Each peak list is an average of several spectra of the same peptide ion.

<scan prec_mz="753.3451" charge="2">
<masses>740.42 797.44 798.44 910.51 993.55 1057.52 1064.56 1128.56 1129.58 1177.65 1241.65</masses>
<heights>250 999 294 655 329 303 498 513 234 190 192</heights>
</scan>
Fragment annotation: y6+ 740.42, y7+ +G 797.44, y8+ +L 910.51, y9+ +M(+15.99) 1057.52, y10+ +A 1128.56, y11+ +I 1241.65, y7+ M+1 798.44, y10+ M+1 1129.58
Proposed sequence: YTIAM(+15.99)LGYADEDK [99%]
Modified residues: oxidation on M5 | Order not fixed by the main ion series: Y1-T2, Y8-K13

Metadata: The sample analysed here came from Zea mays. Fragmentation | HCD. Fragment m/z values are accurate only to about 0.5.